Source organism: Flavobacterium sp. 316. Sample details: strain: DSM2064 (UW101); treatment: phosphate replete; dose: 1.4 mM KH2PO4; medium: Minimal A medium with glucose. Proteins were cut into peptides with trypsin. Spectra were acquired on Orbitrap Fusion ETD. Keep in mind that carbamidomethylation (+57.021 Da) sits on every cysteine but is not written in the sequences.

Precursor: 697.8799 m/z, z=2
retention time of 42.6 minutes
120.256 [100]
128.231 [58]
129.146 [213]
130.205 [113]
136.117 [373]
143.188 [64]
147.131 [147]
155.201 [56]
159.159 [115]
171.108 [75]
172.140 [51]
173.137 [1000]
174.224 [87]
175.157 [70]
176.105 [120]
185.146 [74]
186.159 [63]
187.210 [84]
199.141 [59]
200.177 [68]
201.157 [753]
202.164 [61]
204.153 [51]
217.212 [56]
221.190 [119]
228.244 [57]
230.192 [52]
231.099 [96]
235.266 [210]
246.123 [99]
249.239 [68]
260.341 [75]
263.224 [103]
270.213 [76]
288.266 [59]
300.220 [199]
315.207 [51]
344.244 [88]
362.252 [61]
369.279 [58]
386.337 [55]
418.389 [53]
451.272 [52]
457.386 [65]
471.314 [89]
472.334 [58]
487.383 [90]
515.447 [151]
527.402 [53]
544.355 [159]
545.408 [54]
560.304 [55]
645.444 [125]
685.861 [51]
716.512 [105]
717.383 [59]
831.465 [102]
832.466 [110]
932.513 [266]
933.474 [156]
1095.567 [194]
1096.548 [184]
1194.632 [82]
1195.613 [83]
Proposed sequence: not identified
Observed mass: 1393.745 Da